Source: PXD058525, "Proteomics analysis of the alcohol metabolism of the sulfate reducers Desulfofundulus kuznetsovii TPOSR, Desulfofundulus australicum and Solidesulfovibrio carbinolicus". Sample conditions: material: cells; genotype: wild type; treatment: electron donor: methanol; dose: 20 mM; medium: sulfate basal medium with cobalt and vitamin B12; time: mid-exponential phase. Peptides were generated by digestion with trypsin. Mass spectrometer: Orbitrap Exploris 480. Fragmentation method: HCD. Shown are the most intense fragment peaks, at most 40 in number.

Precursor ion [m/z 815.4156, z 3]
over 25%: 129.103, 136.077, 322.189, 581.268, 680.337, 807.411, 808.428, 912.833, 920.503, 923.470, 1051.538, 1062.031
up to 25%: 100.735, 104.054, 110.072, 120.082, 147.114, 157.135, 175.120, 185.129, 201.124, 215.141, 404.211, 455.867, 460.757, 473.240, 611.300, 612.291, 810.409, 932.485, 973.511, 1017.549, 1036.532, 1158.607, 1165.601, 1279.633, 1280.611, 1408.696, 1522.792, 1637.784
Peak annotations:
mz,ion
322.19,y2
920.50,b9
1062.03,b20++
680.34,y6
923.47,y8
807.41,b8
581.27,y5
808.43,y7
1051.54,b10
120.08,immonium F
1280.61,y11
1165.60,y10
1408.70,b13
611.30,b6
1279.63,b12
175.12,y1
1158.61,y21-NH3++
932.49,b17++
1036.53,y9
810.41,y14-H2O++
460.76,b9++
404.21,b8++
104.05,immonium M
Best candidate: (pyro)-QAGTRNPVIMLDEIDKVGSDFR [99%]
Elemental formula: C105H170N30O35S
Monoisotopic mass: 2443.2166 Da
Error: +3.4 ppm
Bond coverage: 13 of 21
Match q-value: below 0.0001